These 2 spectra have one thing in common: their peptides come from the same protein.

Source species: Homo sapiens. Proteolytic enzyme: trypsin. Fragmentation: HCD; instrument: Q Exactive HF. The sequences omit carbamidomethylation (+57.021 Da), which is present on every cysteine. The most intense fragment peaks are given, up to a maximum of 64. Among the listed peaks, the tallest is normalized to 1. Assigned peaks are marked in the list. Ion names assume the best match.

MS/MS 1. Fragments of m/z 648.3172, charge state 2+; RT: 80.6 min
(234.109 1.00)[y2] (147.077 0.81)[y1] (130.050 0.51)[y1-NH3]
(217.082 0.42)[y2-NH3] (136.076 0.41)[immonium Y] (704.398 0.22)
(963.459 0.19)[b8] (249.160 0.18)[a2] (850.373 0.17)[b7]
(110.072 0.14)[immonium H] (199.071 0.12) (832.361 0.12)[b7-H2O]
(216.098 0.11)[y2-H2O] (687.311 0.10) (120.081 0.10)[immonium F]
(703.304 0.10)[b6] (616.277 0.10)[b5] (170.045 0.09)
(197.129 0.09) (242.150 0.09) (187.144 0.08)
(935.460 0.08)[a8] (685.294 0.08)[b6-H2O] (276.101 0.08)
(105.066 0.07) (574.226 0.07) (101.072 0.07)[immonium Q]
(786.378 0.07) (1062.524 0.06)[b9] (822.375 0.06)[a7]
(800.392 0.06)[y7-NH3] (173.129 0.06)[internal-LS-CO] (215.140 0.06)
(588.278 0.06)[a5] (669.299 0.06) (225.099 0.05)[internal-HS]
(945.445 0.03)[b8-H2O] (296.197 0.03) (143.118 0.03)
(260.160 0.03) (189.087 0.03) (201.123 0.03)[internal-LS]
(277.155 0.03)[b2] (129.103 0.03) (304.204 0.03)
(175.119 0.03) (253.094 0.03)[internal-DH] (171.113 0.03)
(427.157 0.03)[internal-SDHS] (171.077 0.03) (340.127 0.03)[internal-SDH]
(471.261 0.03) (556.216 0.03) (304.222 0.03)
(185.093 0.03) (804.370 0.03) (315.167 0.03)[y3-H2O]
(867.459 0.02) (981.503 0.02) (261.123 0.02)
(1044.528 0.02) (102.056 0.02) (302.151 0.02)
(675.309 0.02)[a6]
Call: YLSDHSFLVSQ (high)

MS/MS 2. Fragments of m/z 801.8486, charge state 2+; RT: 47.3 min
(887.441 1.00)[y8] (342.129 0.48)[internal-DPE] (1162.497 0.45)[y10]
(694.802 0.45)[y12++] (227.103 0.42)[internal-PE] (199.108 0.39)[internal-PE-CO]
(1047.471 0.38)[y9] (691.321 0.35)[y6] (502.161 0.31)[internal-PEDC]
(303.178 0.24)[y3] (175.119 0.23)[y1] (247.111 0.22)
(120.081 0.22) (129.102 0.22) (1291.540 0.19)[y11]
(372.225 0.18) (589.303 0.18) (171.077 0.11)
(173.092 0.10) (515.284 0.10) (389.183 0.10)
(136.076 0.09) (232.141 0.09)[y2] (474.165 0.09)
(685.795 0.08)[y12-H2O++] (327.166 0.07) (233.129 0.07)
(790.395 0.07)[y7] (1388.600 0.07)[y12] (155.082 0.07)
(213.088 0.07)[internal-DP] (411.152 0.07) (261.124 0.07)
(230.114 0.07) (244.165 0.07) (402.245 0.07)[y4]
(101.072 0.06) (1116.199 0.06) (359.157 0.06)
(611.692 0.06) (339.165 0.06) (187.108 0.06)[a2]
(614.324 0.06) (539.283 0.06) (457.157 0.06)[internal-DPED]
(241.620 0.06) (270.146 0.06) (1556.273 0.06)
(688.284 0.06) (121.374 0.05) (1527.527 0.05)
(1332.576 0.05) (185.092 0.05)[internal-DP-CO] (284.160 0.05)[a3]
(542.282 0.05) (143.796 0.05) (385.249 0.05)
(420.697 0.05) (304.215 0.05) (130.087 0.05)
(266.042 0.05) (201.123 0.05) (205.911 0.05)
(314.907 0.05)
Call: VDPEDCPVCEVAGR (high)

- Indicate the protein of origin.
  von Willebrand factor (VWF, P04275).